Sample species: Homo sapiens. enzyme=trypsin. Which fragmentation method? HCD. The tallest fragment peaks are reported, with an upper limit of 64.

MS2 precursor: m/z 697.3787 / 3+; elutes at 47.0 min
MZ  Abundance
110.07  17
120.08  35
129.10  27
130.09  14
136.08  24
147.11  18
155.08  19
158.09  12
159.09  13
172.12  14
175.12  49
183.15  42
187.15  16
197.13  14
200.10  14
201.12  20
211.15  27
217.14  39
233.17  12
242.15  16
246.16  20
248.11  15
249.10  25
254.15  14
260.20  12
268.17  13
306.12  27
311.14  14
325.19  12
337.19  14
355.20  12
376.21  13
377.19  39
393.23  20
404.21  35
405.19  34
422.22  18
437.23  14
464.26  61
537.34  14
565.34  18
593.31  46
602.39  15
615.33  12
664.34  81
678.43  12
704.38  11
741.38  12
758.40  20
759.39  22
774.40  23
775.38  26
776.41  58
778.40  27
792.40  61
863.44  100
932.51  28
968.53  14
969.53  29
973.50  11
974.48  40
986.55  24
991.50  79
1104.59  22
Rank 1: QHGVPLSGPLIQAQAEAFAR
Assignment confidence: 99%
PTMs: none | Molecular formula: C93H148N28O27 | Intensity explained: 74% | Cleavages seen: 13 of 19 | Taxon: Homo sapiens | Order not shown by the fragments: Q1-V4, P5-G8
Assignments:
* 110.07 = immonium H
* 120.08 = immonium F
* 155.08 = internal GP
* 158.09 = y1-NH3
* 175.12 = y1
* 183.15 = internal PL-CO
* 197.13 = internal VP
* 200.10 = internal QA
* 201.12 = internal LS
* 211.15 = internal PL
* 242.15 = internal IQ
* 246.16 = y2
* 248.11 = b2-H2O
* 249.10 = b2-NH3
* 254.15 = internal GVP
* 268.17 = internal GPL
* 306.12 = b3-NH3
* 355.20 = internal PLSG
* 393.23 = y3
* 404.21 = b4-H2O
* 405.19 = b4-NH3
* 422.22 = b4
* 437.23 = b9^2
* 464.26 = y4
* 565.34 = internal PLSGPL
* 593.31 = y5
* 664.34 = y6
* 758.40 = b8-H2O
* 774.40 = y7-H2O
* 775.38 = y7-NH3
* 776.41 = b8
* 792.40 = y7
* 863.44 = y8
* 968.53 = b10-H2O
* 969.53 = b10-NH3
* 973.50 = y9-H2O
* 974.48 = y9-NH3
* 986.55 = b10
* 991.50 = y9
* 1104.59 = y10